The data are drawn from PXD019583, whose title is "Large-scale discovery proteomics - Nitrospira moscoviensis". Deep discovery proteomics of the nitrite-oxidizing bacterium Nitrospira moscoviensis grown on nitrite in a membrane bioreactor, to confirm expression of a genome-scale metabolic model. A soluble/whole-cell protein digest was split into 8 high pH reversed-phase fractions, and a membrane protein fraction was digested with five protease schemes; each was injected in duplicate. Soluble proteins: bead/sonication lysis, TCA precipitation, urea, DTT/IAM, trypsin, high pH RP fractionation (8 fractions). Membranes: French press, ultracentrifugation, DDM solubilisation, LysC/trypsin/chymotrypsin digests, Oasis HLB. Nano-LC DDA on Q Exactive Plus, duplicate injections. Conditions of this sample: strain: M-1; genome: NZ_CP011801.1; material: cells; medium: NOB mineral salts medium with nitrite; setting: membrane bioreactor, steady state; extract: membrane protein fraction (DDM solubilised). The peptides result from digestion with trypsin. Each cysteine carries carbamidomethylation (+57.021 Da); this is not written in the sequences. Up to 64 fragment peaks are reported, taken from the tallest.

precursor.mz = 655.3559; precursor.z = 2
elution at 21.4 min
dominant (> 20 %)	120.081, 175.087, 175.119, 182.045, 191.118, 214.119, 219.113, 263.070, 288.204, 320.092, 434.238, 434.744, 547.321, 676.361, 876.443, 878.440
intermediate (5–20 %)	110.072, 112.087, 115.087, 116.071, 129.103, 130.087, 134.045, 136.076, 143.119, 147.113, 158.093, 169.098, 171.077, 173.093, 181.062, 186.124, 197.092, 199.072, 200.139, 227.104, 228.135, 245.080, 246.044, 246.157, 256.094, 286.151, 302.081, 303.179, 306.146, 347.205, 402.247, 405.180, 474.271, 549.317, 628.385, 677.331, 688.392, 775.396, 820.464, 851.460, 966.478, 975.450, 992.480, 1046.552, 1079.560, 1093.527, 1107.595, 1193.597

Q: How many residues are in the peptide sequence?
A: It contains 11 residues.

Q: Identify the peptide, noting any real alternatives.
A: VNLDYRFVGAR
Posterior probability: 99%

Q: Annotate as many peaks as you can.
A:
imm. R-NH3	112.087
imm. F	120.081
imm. Y	136.076
y1-NH3	158.093
y1	175.119
a2	186.124
b2-NH3	197.092
b2	214.119
VGA internal	228.135
y2	246.157
y3-NH3	286.151
y3	303.179
y4	402.247
y7 2+	434.744
y5	549.317
y6-NH3	688.392
y7-NH3	851.460
y8-NH3	966.478
b9-H2O	1046.552
y9-NH3	1079.560
Probable second peptide in the scan: DM[Oxidation]GITVSDADLR, charge 2, m/z 654.81; its peaks: b2 263.070, y2 288.204, b3 320.092, y4 474.271, y7 775.396, y8 876.443